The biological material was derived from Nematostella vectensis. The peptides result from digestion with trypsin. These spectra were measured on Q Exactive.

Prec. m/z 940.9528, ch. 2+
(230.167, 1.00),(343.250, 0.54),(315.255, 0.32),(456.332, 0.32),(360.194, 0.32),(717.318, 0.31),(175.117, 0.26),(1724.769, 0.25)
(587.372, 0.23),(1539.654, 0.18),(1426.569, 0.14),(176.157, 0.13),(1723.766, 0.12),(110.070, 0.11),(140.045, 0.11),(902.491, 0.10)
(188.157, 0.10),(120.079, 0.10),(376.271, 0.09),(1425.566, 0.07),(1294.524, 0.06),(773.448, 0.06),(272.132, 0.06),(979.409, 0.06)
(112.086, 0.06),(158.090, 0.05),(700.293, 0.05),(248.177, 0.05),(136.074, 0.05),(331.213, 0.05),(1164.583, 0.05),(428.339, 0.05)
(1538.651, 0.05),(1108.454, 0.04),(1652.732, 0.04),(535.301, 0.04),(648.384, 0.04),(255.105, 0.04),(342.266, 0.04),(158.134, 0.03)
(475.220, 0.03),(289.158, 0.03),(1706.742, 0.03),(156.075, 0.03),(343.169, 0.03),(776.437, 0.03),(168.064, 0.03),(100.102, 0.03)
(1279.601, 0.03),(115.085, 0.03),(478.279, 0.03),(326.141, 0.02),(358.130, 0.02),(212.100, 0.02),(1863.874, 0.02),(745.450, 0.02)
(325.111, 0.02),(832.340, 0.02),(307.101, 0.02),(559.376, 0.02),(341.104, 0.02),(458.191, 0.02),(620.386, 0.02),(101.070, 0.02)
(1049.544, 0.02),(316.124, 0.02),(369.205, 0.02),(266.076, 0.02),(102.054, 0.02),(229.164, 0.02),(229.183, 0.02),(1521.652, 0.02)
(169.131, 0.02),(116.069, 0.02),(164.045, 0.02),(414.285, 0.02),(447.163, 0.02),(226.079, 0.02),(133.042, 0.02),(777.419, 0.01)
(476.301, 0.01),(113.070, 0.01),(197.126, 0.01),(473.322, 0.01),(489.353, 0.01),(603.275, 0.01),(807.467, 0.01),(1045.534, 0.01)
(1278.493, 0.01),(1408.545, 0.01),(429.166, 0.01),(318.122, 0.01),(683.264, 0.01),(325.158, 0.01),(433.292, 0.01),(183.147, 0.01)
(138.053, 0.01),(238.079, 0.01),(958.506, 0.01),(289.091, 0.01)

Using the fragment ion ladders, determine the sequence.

Since the precursor at m/z 940.9528 has charge 2+, its neutral mass is 1879.891 Da.

Reading the y ions from the C-terminus, with water plus a proton (19.018) as the start:
y1 175.117: +156.099 = R
y2 289.158: +114.041 = N
y3 360.194: +71.036 = A
y4 475.220: +115.026 = D
y5 603.275: +128.055 = Q
y6 717.318: +114.043 = N
y7 832.340: +115.022 = D
y8 979.409: +147.069 = F
y9 1108.454: +129.045 = E
y10 1294.524: +186.070 = W
y11 1425.566: +131.042 = M
y12 1538.651: +113.085 = L/I
Subtract the last y ion from the whole peptide (MH+): 342.25 = L/I with the terminal +229.16

b ions read from the N-terminal end; the starting point is a proton (1.007):
b1 343.250: +342.243 = L/I with the terminal +229.16
b2 456.332: +113.082 = L/I
b3 587.372: +131.040 = M
b4 773.448: +186.076 = W
b5 902.491: +129.043 = E
b7 1164.583: +262.092 = a gap consistent with D + F, or M + M

For the matched peptide, [+229.1629]-IIMWEFDNQDANR, the calculated mass is 1879.909 Da. Telling L from I takes more than these masses.

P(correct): 0.99
Labelled peaks: 101.07 imm(Q), 102.05 imm(E), 112.09 imm(R-NH3), 120.08 imm(F), 158.09 y1-NH3, 175.12 y1, 230.17 cleaved tag, 272.13 y2-NH3, 289.16 y2, 315.26 a1, 316.12 int. WE, 318.12 int. MW, 343.17 y3-NH3, 343.25 b1, 358.13 int. DNQ, 360.19 y3, 428.34 a2, 429.17 int. NQDA, 447.16 int. MWE, 456.33 b2, 458.19 y4-NH3, 475.22 y4, 559.38 a3, 587.37 b3, 603.28 y5, 700.29 y6-NH3, 717.32 y6, 745.45 a4, 773.45 b4, 832.34 y7, 902.49 b5, 979.41 y8, 1108.45 y9, 1164.58 b7, 1294.52 y10, 1408.55 y11-NH3, 1425.57 y11, 1538.65 y12